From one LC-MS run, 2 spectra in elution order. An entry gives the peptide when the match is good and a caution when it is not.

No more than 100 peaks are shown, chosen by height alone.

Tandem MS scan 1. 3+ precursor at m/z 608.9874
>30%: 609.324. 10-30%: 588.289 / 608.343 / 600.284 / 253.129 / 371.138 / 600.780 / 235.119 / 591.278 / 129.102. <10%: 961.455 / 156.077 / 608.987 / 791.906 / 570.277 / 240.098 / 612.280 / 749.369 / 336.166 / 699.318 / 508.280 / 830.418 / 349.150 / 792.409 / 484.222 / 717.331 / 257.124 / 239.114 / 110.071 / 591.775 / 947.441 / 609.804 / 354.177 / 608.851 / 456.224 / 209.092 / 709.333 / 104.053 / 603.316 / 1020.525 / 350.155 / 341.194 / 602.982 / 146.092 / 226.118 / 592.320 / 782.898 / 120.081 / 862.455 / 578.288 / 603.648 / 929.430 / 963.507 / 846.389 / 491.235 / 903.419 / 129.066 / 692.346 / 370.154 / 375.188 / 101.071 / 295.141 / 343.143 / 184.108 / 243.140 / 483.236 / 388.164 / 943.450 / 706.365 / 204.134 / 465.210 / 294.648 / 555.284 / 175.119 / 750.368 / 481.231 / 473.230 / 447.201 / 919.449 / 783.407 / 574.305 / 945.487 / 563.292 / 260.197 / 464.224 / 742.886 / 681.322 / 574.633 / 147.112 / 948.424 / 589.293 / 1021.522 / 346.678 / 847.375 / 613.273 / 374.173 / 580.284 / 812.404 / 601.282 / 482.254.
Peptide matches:
- NKPH(ox)VNVGTIGHVDHGK [70%]
Fragment matches:
110.071: imm(H)
129.102: y1-18
147.112: y1
204.134: y2
226.118: b2-17
341.194: y3
346.678: y6^2
375.188: y7^2
456.224: y4
482.254: b9^2
555.284: y5
574.305: b5-18
592.320: b5
602.982: precursor-18^3
603.316: precursor-18^3 M+1
603.648: precursor-18^3 M+2
608.987: precursor^3
692.346: y6
706.365: b6
742.886: b14^2
749.369: y7
750.368: y7 M+1
782.898: y15-18^2
791.906: y15^2
792.409: y15^2 M+1
862.455: b8
945.487: b9-18
963.507: b9
1020.525: y10
1021.522: y10 M+1

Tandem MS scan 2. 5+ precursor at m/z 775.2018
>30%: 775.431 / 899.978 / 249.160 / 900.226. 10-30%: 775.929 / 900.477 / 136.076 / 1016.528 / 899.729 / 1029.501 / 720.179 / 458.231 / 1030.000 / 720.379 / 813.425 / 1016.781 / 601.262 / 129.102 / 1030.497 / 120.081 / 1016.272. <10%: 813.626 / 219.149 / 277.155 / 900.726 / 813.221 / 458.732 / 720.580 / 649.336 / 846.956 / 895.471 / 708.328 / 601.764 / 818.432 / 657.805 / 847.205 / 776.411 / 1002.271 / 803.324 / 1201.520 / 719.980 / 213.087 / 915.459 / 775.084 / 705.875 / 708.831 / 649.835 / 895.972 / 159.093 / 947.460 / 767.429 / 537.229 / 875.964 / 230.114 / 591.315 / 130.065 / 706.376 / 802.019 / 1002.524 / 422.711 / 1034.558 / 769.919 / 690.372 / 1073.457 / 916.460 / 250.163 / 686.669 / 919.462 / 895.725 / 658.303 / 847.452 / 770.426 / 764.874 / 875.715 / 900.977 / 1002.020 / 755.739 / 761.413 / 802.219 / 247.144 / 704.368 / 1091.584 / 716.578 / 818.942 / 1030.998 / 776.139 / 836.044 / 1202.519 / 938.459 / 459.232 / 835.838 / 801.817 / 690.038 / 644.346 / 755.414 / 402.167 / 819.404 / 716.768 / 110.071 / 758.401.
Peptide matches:
- YLPDLGIAHHTIGNALKPGDLFLTLGAGNVHEC(pam)GMR [35%]
Fragment matches:
110.071: imm(H)
120.081: imm(F)
136.076: imm(Y)
249.160: a2
250.163: a2 M+1
277.155: b2
402.167: y6^2
537.229: y4
601.262: y11^2
601.764: y11^2 M+1
657.805: y12^2
658.303: y12^2 M+1
686.669: y19^3
708.328: y13^2
708.831: y13^2 M+1
764.874: y14^2
803.324: y6
1029.501: y19^2
1030.000: y19^2 M+1
1030.497: y19^2 M+2
1030.998: y19^2 M+3
1073.457: y9
1201.520: y11
1202.519: y11 M+1

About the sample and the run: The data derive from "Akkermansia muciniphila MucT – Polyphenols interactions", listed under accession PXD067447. Sampled organism(s): Akkermansia muciniphila ATCC BAA-835. Proteins were proteolysed with trypsin. Instrument: Orbitrap Exploris 480, HCD.